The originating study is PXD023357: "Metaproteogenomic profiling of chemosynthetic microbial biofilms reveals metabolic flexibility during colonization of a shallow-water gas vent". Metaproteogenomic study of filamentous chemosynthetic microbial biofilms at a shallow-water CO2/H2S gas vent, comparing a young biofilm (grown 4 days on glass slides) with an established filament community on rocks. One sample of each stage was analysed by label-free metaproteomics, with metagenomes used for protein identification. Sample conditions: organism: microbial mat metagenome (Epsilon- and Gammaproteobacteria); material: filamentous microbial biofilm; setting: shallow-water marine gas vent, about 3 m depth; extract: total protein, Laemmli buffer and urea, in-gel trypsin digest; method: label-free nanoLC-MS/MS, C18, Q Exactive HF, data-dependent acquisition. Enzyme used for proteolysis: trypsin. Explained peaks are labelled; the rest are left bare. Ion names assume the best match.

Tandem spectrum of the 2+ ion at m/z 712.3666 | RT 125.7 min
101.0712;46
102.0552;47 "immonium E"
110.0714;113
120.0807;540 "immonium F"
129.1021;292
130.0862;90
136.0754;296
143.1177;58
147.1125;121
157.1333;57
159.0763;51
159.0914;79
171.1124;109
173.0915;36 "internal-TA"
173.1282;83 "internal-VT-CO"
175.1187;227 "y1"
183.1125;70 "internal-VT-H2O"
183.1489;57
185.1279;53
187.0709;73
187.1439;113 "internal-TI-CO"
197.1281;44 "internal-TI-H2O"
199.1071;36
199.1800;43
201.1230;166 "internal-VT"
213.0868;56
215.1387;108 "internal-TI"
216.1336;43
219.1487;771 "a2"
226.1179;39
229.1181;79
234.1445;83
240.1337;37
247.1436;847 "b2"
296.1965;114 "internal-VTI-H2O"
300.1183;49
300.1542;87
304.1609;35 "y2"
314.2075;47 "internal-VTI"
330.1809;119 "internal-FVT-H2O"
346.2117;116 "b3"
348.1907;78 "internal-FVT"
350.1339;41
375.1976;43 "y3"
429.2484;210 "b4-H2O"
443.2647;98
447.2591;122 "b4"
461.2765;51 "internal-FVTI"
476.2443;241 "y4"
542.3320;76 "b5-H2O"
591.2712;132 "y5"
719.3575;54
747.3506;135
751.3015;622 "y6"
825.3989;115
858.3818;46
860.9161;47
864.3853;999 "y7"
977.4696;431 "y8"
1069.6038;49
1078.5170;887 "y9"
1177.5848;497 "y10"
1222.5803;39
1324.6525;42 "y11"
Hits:
  VFVTILC(cam)DTAER, 99%
Mods: carbamidomethylation on C7; Precursor error: +0.7 ppm; Explained intensity: 75%; Cleavages seen: 11 of 11; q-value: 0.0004